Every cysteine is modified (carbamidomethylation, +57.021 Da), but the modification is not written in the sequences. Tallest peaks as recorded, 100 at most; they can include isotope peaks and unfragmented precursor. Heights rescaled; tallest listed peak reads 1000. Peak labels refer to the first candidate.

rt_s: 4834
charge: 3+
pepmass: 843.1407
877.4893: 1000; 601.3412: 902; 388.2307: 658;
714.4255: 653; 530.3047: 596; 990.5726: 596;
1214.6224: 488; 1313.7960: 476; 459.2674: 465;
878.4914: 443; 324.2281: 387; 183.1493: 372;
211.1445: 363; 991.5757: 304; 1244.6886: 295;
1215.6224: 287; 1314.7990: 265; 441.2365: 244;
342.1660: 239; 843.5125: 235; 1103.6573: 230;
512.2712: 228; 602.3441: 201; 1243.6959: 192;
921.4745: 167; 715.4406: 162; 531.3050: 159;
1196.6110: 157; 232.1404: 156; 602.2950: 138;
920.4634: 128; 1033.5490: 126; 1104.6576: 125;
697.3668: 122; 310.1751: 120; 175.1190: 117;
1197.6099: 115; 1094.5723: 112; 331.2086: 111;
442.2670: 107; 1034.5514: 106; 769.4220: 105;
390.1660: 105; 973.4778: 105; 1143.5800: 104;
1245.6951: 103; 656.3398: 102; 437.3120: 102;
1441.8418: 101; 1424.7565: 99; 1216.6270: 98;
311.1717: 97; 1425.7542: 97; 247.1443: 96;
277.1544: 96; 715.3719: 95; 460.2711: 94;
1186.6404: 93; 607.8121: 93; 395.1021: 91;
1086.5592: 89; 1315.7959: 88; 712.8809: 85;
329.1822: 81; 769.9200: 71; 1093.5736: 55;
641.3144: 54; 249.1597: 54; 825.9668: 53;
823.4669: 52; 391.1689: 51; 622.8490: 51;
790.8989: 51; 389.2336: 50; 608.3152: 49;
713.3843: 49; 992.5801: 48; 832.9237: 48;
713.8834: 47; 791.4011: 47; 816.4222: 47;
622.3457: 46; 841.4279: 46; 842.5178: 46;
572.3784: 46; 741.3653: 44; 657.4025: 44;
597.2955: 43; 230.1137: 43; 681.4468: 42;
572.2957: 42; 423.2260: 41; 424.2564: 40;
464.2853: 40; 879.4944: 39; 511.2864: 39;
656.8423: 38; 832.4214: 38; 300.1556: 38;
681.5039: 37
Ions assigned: 175.1190 = y1, 183.1493 = internal-PL-CO, 211.1445 = internal-PL, 230.1137 = b3, 232.1404 = y2, 249.1597 = internal-LY-CO, 277.1544 = internal-LY, 311.1717 = b4-H2O, 324.2281 = internal-PLL, 329.1822 = b4, 331.2086 = y3, 388.2307 = y4, 389.2336 = y4 13C, 424.2564 = b5-H2O, 437.3120 = internal-PLLL, 442.2670 = b5, 459.2674 = y5, 460.2711 = y5 13C, 530.3047 = y6, 531.3050 = y6 13C, 601.3412 = y7, 602.2950 = b6, 602.3441 = y7 13C, 657.4025 = y13^2+, 697.3668 = b7-H2O, 714.4255 = y8, 841.4279 = b9-H2O, 877.4893 = y9, 878.4914 = y9 13C, 879.4944 = y9 13C2, 973.4778 = b11, 990.5726 = y10, 991.5757 = y10 13C, 992.5801 = y10 13C2, 1086.5592 = b12, 1103.6573 = y11, 1104.6576 = y11 13C, 1143.5800 = b13, 1196.6110 = b14-H2O, 1197.6099 = b14-H2O 13C, 1214.6224 = b14, 1215.6224 = b14 13C, 1216.6270 = b14 13C2, 1313.7960 = y13, 1314.7990 = y13 13C, 1315.7959 = y13 13C2, 1424.7565 = b16, 1425.7542 = b16 13C, 1441.8418 = y15
Sequence: AASVLCIGSGGLGAPLLLYLAAAGVGR - secure
Modifications: only the fixed ones
Chemical formula: C113H191N31O32S
Monoisotopic mass: 2526.3992 Da
Error: +0.4 ppm
From protein: Probable adenylyltransferase/sulfurtransferase MoeZ (moeB, P74344)
Protein's organism: Synechocystis sp.

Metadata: Origin (species): Synechocystis sp. PCC 6803 substr. GT-I. Experimental condition: strain: PCC 6803 substrain GT-I; material: cells; medium: BG-11; setting: turbidostat photobioreactor, artificial day-night light regime, 7% CO2. Enzyme used for proteolysis: trypsin. Instrument: Q Exactive HF (fragmentation by HCD).